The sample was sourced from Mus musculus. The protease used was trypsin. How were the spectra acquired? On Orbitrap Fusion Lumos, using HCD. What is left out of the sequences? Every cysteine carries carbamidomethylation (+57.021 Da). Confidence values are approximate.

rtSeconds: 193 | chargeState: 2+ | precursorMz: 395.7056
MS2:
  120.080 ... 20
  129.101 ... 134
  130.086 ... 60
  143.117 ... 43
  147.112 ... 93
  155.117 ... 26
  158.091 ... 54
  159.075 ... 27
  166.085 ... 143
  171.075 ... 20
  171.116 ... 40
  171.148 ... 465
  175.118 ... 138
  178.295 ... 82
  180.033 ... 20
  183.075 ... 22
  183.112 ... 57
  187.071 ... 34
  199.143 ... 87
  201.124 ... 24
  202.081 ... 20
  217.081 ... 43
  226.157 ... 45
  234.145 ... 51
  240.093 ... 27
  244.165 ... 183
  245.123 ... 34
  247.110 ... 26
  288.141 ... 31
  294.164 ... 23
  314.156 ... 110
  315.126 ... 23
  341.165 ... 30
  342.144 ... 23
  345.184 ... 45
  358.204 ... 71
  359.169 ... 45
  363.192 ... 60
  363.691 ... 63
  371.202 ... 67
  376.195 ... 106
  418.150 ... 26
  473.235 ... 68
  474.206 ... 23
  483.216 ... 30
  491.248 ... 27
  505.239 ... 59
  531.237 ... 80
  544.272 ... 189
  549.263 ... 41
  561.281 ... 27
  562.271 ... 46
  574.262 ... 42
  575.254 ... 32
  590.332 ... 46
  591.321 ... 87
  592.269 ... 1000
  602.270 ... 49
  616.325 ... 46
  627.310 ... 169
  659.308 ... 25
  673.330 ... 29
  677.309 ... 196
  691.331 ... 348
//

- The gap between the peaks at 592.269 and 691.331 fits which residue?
  The residue matching the gap of 99.062 is valine (V), residue mass 99.068.

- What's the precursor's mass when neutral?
  The expression (m/z − 1.00728) × 2 evaluates to 789.397 Da.

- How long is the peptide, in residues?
  A total of 7 residues.

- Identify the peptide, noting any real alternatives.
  {"VVSENSR": 0.98}

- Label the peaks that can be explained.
  - 158.09: y1-NH3
- 171.15: a2
- 175.12: y1
- 199.14: b2
- 202.08: internal NS
- 217.08: internal SE
- 245.12: y2-NH3
- 359.17: y3-NH3
- 376.20: y3
- 505.24: y4
- 574.26: y5-H2O
- 592.27: y5
- 673.33: y6-H2O
- 691.33: y6